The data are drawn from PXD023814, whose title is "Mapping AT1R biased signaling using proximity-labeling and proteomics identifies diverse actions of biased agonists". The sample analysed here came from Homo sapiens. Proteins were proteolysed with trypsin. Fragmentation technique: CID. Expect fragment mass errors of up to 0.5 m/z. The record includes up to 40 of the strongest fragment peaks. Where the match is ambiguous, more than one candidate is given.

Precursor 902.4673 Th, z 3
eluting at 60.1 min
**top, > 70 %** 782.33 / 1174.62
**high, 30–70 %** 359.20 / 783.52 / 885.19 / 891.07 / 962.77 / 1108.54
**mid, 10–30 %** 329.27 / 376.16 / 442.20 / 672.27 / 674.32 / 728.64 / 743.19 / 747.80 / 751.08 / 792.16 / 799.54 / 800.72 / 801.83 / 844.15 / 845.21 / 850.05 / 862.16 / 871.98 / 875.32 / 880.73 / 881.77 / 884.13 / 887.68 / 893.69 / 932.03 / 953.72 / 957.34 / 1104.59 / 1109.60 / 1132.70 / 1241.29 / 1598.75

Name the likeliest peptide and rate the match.
1. (tmt)-VLPQDPTQPC(cam)VHFLTATPDPSR: 99%

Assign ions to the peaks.
ion	m/z
b1	329.27
y3	359.20
b2	442.20
y6	672.27
y7	743.19
y13^2	751.08
b5	782.33
b5 iso1	783.52
y14^2	799.54
y8	844.15
b13^2	875.32
y9	957.34
y17^2	962.77
y10	1104.59
b8	1108.54
b8 iso1	1109.60
y20^2	1132.70
y11	1241.29

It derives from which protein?
Secernin-2 (SCRN2, Q96FV2), residues 292 to 313.